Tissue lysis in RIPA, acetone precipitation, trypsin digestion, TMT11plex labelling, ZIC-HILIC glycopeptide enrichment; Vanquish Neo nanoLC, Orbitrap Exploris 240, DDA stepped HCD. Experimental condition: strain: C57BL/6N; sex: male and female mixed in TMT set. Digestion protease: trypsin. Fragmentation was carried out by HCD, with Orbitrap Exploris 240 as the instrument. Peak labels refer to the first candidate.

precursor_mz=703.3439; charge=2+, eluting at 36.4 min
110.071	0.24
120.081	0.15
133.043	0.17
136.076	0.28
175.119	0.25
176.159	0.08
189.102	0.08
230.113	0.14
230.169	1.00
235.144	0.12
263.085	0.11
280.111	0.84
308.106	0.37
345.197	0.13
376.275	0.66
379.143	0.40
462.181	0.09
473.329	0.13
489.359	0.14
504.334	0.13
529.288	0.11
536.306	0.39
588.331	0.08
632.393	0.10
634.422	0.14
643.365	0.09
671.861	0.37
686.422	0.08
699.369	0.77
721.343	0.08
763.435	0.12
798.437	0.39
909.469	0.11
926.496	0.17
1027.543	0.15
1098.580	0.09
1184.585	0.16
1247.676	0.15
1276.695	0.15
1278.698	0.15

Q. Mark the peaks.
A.
  120.081 imm(F)
  133.043 a(1)
  136.076 imm(Y)
  230.113 int. TQ
  230.169 whole tag
  280.111 a(2)
  308.106 b(2)
  376.275 y(1)
  379.143 b(3)
  462.181 b(4)-H2O
  536.306 y(2)
  699.369 y(3)
  798.437 y(4)
  909.469 y(5)-NH3
  926.496 y(5)
  1027.543 y(6)
  1098.580 y(7)

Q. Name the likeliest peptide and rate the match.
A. C[Carbamidomethyl]FATQVYC[Carbamidomethyl]K[TMT6plex]
Conf.: 0.99

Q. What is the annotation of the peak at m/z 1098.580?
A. The peak at m/z 1098.580 comes from y(7), that is, the last 7 residues (ATQVYCK), charge 1+.